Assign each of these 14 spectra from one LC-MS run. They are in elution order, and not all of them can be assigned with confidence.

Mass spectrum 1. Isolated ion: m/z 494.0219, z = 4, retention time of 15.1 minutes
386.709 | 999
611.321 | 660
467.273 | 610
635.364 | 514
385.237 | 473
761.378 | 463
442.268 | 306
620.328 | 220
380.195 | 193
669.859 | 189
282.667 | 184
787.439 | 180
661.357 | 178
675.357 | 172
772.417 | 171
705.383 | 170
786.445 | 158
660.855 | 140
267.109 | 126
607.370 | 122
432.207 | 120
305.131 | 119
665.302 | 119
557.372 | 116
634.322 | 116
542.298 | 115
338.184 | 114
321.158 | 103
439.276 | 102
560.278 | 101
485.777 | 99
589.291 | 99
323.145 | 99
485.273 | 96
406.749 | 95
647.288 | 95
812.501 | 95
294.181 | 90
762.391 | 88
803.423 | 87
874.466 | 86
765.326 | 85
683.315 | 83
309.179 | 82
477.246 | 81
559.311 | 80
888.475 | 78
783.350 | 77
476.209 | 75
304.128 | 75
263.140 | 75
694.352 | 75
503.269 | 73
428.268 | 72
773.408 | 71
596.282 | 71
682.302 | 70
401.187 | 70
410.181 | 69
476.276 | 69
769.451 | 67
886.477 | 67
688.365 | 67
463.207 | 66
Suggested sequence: ARPAAPAVSS(-h2o)GAADERVPLR - very low; alternatively ARPAAPAVS(-h2o)SGAADERVPLR - very low
These differ only in where the modification sits.
Ions assigned (first sequence): 385.237 y6++; 542.298 y10++; 620.328 y12++ +SS(-h2o); 669.859 y13++ +V; 705.383 y14++ +A; 467.273 b5; 282.667 b6++ +P; 635.364 b7 +A; 611.321 y12-H2O++; 660.855 y13-H2O++; 309.179 b7-H2O++; 439.276 a5; 607.370 a7; 661.357 y13-H2O++ iso1

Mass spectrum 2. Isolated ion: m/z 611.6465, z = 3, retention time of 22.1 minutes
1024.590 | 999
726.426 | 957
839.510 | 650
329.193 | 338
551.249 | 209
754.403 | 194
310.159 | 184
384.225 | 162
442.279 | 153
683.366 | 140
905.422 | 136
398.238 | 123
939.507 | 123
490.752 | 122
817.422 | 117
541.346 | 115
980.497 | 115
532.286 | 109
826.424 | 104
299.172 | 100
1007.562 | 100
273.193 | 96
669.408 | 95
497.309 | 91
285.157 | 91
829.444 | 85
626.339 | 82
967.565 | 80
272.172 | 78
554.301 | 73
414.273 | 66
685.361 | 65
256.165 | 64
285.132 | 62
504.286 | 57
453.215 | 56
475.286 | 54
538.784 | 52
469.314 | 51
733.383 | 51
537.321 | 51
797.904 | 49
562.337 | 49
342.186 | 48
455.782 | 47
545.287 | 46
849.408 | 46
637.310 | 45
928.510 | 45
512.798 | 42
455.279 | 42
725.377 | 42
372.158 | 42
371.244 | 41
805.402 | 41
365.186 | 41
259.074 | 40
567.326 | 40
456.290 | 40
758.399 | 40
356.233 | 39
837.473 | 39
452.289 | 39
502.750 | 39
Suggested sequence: LSNKIDSAVK(bio)GEMSK - low
Ions assigned: 365.186 y3 +MSK; 551.249 y5 +GE; 905.422 y6 +K(bio); 453.215 y6++; 502.750 y7++ +V; 758.399 b7; 829.444 b8 +A; 928.510 b9 +V

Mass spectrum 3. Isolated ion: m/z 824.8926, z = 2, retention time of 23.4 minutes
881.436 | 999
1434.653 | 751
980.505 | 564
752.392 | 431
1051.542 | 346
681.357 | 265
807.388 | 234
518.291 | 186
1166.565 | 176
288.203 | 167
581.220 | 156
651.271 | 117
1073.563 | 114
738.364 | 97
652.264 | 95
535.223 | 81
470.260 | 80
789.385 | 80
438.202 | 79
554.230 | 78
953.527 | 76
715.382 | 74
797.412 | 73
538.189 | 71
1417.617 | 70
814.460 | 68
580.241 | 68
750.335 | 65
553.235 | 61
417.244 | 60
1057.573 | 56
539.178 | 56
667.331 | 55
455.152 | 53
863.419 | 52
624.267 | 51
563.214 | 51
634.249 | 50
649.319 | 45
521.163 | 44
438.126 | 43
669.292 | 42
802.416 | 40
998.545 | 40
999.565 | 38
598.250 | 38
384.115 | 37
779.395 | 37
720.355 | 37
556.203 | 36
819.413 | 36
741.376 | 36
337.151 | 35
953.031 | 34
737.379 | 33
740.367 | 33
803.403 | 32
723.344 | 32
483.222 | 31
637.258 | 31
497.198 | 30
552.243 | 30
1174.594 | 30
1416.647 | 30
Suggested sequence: TIN(-nh3)GNDAVEAYTELR - very low; alternatively TINGN(-nh3)DAVEAYTELR - very low
These differ only in where the modification sits.
Ions assigned (first sequence): 288.203 y2 +LR; 417.244 y3 +E; 518.291 y4 +T; 681.357 y5 +Y; 752.392 y6 +A; 881.436 y7 +E; 980.505 y8 +V; 1051.542 y9 +A; 1166.565 y10 +D; 1434.653 y13 +N(-nh3)GN; 483.222 b5; 598.250 b6 +D; 669.292 b7 +A; 863.419 y7-H2O; 1416.647 y13-H2O; 1417.617 y13-NH3; 580.241 b6-H2O; 581.220 b6-NH3; 651.271 b7-H2O; 652.264 b7-NH3; 750.335 b8-H2O; 384.115 internal N(-nh3)GND

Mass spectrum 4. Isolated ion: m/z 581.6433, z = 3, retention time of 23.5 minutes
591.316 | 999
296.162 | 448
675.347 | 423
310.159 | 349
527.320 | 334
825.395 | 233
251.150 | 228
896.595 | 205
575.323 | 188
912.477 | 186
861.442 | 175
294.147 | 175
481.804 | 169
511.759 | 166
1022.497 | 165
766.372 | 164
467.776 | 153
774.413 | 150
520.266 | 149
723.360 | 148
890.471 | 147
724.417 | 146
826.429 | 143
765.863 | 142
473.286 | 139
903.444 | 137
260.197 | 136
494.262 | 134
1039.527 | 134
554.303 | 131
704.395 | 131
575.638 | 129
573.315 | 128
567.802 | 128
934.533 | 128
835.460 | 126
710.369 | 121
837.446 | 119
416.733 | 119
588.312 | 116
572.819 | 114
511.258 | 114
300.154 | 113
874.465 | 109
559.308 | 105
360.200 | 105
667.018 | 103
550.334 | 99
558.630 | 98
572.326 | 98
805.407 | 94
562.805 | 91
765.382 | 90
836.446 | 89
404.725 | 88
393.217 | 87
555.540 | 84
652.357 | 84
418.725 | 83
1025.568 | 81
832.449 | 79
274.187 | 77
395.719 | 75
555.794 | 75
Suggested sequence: QKK(bio)ELGELPTVM(ox)K - low; alternatively QK(bio)KELGELPTVM(ox)K - very low
These differ only in where the modification sits.
Ions assigned (first sequence): 294.147 y2 +M(ox)K; 393.217 y3 +V; 494.262 y4 +T; 591.316 y5 +P; 296.162 y5++; 704.395 y6 +L; 890.471 y8 +GE; 1039.527 b7; 520.266 b7++; 527.320 y5-CH4SO; 573.315 y5-H2O; 723.360 b4-NH3; 835.460 b5-H2O; 836.446 b5-NH3; 418.725 b5-NH3++; 1022.497 b7-NH3; 511.258 b7-H2O++; 511.759 b7-NH3++; 567.802 b8-H2O++; 575.638 precursor-H2O+++; 300.154 internal ELG

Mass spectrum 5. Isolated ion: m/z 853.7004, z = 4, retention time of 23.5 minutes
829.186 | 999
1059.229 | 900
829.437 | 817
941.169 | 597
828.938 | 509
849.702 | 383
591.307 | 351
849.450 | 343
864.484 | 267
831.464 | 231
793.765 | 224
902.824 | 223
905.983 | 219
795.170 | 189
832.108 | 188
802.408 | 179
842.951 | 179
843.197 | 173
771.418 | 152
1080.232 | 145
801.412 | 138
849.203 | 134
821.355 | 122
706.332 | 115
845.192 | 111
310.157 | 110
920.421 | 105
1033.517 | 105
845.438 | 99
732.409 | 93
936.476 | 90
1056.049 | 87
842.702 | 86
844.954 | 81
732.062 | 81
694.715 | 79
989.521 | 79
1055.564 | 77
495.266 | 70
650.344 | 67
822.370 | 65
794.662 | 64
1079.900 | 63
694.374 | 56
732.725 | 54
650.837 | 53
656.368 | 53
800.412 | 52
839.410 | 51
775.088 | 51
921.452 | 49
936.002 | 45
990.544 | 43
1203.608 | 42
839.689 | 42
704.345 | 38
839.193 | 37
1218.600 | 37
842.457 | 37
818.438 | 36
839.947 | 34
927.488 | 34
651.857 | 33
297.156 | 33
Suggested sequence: VHK(bio)DDVLGQLNRPATPAAPAQPAGPRPNAAR - low
Ions assigned: 651.857 y13++; 771.418 y16++ +PAA; 905.983 y19++ +PAT; 656.368 y20+++ +R; 694.374 y21+++ +N; 732.062 y22+++ +L; 793.765 y24+++ +GQ; 831.464 y25+++ +L; 864.484 y26+++ +V; 902.824 y27+++ +D; 941.169 y28+++ +D; 1059.229 y29+++ +K(bio); 828.938 y30++++ +H; 591.307 b3 +VHK(bio); 706.332 b4 +D; 821.355 b5 +D; 920.421 b6 +V; 1033.517 b7 +L; 1218.600 b9 +GQ; 801.412 b12++ +LNR; 936.002 b15++ +PAT; 1055.564 b18++ +PAA; 1203.608 b21++ +PAQ; 1079.900 b30+++; 989.521 y10-NH3; 495.266 y10-NH3++; 927.488 b15-NH3++; 849.203 precursor-H2O++++; 849.450 precursor-NH3++++; 297.156 internal PAQ; 694.715 y21+++ iso1; 829.186 y30++++ iso1; 829.437 y30++++ iso2; 849.702 precursor-NH3++++ iso1; 1080.232 b30+++ iso1

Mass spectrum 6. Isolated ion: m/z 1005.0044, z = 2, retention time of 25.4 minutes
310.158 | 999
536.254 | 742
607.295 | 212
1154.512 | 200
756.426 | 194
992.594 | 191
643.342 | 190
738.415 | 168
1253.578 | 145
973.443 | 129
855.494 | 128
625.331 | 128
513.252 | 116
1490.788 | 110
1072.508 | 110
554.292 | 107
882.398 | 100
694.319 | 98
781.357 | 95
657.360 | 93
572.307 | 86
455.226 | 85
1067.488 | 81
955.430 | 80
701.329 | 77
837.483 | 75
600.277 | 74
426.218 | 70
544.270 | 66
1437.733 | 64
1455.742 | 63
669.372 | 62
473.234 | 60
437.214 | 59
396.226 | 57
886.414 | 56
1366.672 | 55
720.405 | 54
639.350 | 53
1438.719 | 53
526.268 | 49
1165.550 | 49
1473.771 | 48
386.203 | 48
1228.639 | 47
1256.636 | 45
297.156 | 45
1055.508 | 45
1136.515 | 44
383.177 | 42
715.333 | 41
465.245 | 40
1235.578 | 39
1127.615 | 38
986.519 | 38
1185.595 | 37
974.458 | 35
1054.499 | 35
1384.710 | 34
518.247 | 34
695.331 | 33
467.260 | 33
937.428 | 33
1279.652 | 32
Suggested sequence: VGASASVAIVSGQTSSAK(bio)Y - high
Elemental formula: C86H141N23O30S; Theoretical neutral mass: 2007.9935 Da; Explained intensity: 56%; Bonds covered: 12 of 18
Ions assigned: 536.254 y2 +K(bio)Y; 607.295 y3 +A; 694.319 y4 +S; 781.357 y5 +S; 882.398 y6 +T; 1067.488 y8 +GQ; 1154.512 y9 +S; 1253.578 y10 +V; 1366.672 y11 +I; 1437.733 y12 +A; 386.203 b5; 473.234 b6 +S; 572.307 b7 +V; 643.342 b8 +A; 756.426 b9 +I; 855.494 b10 +V; 1127.615 b13 +SGQ; 1228.639 b14 +T; 1473.771 b17 +SSA; 518.247 y2-H2O; 1136.515 y9-H2O; 1235.578 y10-H2O; 297.156 b4-H2O; 455.226 b6-H2O; 554.292 b7-H2O; 625.331 b8-H2O; 738.415 b9-H2O; 837.483 b10-H2O; 1384.710 b16-H2O; 1455.742 b17-H2O; 426.218 internal AK(bio); 513.252 internal SAK(bio)

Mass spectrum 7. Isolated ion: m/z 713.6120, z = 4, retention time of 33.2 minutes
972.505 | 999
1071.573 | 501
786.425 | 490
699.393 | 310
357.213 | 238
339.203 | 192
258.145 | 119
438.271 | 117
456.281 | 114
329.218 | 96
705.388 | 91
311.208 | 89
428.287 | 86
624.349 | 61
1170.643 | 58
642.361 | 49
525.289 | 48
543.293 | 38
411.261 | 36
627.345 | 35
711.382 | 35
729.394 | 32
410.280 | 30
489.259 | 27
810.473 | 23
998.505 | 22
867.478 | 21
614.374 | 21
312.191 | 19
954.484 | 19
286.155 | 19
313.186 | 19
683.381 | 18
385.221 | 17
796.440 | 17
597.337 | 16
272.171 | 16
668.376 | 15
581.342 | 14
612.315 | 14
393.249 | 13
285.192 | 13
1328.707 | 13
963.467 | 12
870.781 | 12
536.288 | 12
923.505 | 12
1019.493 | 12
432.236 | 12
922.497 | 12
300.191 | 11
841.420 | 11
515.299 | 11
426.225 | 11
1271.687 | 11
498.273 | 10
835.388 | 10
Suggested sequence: AATASTVLVLQQSDFEAVMAQSPSLHK and a sodium ion in place of a proton (+21.982 Da), position not fixed by the fragments - low
Ions assigned: 581.342 y5; 668.376 y6 +S; 796.440 y7 +Q; 867.478 y8 +A; 998.505 y9 +M; 1019.493 y18++

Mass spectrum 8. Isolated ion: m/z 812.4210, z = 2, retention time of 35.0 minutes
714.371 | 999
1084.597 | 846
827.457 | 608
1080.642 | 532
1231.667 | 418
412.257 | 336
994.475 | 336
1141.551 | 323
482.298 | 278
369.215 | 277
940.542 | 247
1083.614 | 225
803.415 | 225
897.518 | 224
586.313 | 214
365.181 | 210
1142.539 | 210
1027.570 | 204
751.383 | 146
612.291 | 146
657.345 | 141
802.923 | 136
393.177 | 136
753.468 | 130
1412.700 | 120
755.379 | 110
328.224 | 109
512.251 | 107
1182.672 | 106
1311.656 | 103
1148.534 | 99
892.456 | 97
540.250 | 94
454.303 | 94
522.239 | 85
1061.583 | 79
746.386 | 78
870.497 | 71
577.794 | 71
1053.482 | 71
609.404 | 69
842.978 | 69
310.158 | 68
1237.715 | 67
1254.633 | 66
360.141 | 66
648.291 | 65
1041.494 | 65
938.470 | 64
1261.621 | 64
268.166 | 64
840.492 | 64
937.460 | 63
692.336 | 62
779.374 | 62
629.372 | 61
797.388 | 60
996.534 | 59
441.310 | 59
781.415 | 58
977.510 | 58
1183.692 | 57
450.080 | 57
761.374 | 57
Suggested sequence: TSGFFGSLLGAGK(bio)R - high
Elemental formula: C73H114N20O20S; Theoretical neutral mass: 1622.8239 Da; Explained intensity: 45%; Bonds covered: 8 of 13
Ions assigned: 586.313 y3 +GK(bio)R; 657.345 y4 +A; 714.371 y5 +G; 827.457 y6 +L; 940.542 y7 +L; 1027.570 y8 +S; 1084.597 y9 +G; 1231.667 y10 +F; 393.177 b4; 540.250 b5 +F; 797.388 b8 +GSL; 522.239 b5-H2O; 779.374 b8-H2O; 892.456 b9-H2O; 365.181 a4; 512.251 a5; 803.415 precursor-H2O++

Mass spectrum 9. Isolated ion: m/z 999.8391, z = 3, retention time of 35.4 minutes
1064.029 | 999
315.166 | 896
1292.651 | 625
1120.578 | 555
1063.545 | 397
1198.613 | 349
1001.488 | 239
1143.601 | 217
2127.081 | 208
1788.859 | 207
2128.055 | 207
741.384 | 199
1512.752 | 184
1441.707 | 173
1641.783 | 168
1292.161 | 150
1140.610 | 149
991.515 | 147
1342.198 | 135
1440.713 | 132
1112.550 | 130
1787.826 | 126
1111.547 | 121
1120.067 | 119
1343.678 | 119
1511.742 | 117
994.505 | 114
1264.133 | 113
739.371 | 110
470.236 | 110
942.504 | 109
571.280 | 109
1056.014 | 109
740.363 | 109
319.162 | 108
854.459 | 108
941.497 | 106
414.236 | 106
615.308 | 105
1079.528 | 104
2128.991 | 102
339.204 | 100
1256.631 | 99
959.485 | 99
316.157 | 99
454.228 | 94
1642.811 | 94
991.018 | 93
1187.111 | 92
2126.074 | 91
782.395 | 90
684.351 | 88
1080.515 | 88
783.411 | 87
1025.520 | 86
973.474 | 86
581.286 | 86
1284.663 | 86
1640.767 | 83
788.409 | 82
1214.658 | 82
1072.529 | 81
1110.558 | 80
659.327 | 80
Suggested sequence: SNLVGMGVLPLQFEAGQ(deam)DAQSLGLTGHEK - moderate; alternatively SNLVGMGVLPLQFEAGQDAQ(deam)SLGLTGHEK - very low
These differ only in where the modification sits.
Ions assigned (first sequence): 470.236 y4; 571.280 y5 +T; 741.384 y7 +GL; 854.459 y8 +L; 941.497 y9 +S; 1140.610 y11 +AQ; 1441.707 y14 +GQ(deam)D; 1512.752 y15 +A; 1641.783 y16 +E; 1788.859 y17 +F; 2127.081 y20 +PLQ; 1064.029 y20++; 1120.578 y21++ +L; 1198.613 y23++ +GV; 1264.133 y24++ +M; 1292.651 y25++ +G; 1342.198 y26++ +V; 315.166 b3 +SNL; 414.236 b4 +V; 659.327 b7 +GMG; 1111.547 y21-H2O++; 454.228 b5-NH3; 740.363 b8-H2O; 2126.074 b21-H2O; 339.204 internal PLQ; 942.504 y9 iso1

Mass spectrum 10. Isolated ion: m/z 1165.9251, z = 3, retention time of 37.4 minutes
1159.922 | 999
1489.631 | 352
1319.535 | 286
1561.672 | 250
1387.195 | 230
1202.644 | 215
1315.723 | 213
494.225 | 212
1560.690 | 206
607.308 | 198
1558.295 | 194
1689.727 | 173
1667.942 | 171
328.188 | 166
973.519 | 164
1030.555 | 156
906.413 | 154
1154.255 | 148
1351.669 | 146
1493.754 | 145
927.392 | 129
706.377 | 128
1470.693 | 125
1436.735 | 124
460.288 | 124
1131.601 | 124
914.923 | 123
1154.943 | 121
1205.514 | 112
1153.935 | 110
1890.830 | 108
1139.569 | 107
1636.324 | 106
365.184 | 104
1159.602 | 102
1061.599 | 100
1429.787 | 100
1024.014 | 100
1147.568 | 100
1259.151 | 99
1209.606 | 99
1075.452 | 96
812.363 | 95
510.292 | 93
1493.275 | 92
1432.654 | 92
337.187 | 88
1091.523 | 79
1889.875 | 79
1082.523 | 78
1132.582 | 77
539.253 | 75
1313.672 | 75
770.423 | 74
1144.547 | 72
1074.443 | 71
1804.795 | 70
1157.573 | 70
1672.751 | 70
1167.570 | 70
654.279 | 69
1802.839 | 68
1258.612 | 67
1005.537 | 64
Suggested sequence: QPGVELVAGEVEQLPEDGPVVIATGPLTSDALTR, carrying a potassium ion in place of a proton (+37.956 Da) at an undetermined site - low
Ions assigned: 460.288 y4; 973.519 y9; 1030.555 y10 +G; 1131.601 y11 +T; 1202.644 y12 +A; 1315.723 y13 +I; 1667.942 y17; 1024.014 y20++ +PE(k)D; 1258.612 y24++; 1351.669 y26++ +GE; 1387.195 y27++ +A; 1436.735 y28++ +V; 1493.275 y29++ +L; 365.184 b4-NH3; 494.225 b5-NH3; 607.308 b6-NH3; 706.377 b7-NH3; 1159.922 precursor-H2O+++

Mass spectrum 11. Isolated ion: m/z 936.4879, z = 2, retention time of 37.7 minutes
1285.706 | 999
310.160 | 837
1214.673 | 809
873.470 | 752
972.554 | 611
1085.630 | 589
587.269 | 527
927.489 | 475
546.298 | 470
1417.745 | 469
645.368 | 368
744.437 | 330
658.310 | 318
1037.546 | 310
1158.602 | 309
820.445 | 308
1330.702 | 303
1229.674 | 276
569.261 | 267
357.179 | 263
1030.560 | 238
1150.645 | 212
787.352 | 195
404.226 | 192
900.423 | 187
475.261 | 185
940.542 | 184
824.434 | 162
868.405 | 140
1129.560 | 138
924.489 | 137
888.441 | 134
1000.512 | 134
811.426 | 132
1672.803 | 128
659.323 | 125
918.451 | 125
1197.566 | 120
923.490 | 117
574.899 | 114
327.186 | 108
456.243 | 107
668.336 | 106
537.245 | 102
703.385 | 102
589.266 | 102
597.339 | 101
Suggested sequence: MTK(bio)AELVEVVAAQTR - high
Elemental formula: C80H138N22O25S2; Theoretical neutral mass: 1870.9645 Da; Explained intensity: 57%; Bonds covered: 11 of 14
Ions assigned: 404.226 y3 +QTR; 475.261 y4 +A; 546.298 y5 +A; 645.368 y6 +V; 744.437 y7 +V; 873.470 y8 +E; 972.554 y9 +V; 1085.630 y10 +L; 1214.673 y11 +E; 1285.706 y12 +A; 820.445 y13++ +K(bio); 587.269 b3 +MTK(bio); 658.310 b4 +A; 787.352 b5 +E; 900.423 b6 +L; 569.261 b3-H2O; 927.489 precursor-H2O++

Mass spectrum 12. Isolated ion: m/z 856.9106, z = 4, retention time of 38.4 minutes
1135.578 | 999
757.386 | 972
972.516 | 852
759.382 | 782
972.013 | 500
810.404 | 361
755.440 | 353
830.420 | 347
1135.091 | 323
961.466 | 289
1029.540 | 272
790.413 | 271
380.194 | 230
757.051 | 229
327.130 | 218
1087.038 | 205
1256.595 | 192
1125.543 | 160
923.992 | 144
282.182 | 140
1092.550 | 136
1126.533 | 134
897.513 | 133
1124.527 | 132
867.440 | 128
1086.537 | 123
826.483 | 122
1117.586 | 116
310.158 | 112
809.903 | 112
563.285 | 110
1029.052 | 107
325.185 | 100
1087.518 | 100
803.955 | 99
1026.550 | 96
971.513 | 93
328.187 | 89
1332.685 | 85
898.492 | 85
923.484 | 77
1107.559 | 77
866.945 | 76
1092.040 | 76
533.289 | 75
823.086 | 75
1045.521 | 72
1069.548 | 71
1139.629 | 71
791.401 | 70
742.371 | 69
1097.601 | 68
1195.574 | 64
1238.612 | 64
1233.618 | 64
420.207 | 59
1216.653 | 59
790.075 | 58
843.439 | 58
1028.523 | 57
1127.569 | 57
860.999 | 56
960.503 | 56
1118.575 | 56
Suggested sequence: VVEVDATK(bio)GMPQVFVGTGGMAYMAPELMNR - very low
Ions assigned: 420.207 y3 +MNR; 533.289 y4 +L; 759.382 y6 +PE; 380.194 y6++; 830.420 y7 +A; 961.466 y8 +M; 1124.527 y9 +Y; 1195.574 y10 +A; 328.187 b3 +VVE; 1125.543 b9; 563.285 b9++; 1256.595 b10 +M; 1107.559 b9-H2O; 1238.612 b10-H2O; 325.185 internal PQV

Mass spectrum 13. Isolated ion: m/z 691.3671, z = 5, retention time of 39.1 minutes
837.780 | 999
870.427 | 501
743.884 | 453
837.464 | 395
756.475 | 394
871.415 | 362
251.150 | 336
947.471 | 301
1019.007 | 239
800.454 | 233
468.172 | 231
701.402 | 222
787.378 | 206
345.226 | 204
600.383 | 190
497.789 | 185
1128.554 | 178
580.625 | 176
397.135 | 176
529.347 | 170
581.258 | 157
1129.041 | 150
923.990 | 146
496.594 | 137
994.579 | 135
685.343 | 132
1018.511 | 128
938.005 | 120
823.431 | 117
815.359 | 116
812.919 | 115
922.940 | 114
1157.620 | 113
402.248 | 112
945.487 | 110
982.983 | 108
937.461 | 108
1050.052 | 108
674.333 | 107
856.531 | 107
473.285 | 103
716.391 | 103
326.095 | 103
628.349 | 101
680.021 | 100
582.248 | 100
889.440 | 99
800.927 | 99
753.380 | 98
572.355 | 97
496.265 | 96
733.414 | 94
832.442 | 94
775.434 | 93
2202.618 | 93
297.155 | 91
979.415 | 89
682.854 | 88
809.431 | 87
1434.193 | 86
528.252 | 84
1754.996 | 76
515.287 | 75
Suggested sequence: IAEAHRLEHPAENVGDPGAAYGPLMVGVAALGLR selected as M+1 - high
Elemental formula: C152H243N45O45S; Theoretical neutral mass: 3450.7830 Da; Explained intensity: 25%; Bonds covered: 10 of 33
Ions assigned: 345.226 y3 +GLR; 529.347 y5 +AL; 600.383 y6 +A; 756.475 y8 +GV; 812.919 b15++; 870.427 b16++ +D; 580.625 b16+++; 947.471 b18++ +PG; 982.983 b19++ +A; 1018.511 b20++ +A; 1128.554 b22++ +YG; 1019.007 b20++ iso1

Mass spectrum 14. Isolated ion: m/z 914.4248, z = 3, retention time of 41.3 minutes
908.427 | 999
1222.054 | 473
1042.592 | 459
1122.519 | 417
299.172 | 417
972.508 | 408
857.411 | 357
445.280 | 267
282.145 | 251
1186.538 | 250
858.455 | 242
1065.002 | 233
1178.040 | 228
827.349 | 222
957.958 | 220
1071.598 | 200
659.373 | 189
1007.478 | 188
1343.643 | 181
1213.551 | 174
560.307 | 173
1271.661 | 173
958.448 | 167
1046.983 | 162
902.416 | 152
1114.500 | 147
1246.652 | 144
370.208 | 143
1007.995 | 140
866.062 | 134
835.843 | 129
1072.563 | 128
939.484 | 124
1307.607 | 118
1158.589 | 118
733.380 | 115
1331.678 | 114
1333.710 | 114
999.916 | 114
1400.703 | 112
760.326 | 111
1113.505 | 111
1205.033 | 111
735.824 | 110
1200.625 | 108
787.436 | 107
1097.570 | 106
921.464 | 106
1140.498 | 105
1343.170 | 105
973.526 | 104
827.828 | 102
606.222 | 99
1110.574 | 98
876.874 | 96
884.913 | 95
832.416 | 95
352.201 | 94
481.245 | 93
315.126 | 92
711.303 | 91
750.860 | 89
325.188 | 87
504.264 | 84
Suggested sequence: QGLAQDDVFESIEAEVNAQVDQAVK + a calcium ion in place of two protons (+37.947 Da) (site open) - high
Ions assigned: 445.280 y4; 560.307 y5 +D; 659.373 y6 +V; 787.436 y7 +Q; 858.455 y8 +A; 972.508 y9 +N; 1071.598 y10 +V; 1200.625 y11 +E; 1271.661 y12 +A; 1400.703 y13 +E; 957.958 y17++; 1007.478 y18++ +V; 1065.002 y19++ +D; 1122.519 y20++ +D; 1186.538 y21++ +Q; 1222.054 y22++ +A; 299.172 b3 +QGL; 370.208 b4 +A; 1113.505 y20-H2O++; 1178.040 y21-NH3++; 1213.551 y22-NH3++; 282.145 b3-NH3; 352.201 b4-H2O; 481.245 b5-NH3; 711.303 b7-NH3; 908.427 precursor-H2O+++

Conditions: Species: Myxococcus xanthus. Sample details: material: cells; treatment: biotin 100 µM and cephalexin 35 µg/ml; time: 4 h; medium: 1% CTT liquid medium; extract: streptavidin enrichment of biotinylated proteins, on-bead tryptic digest. Digestion: trypsin. MS/MS on Orbitrap Exploris 480, fragmentation by HCD.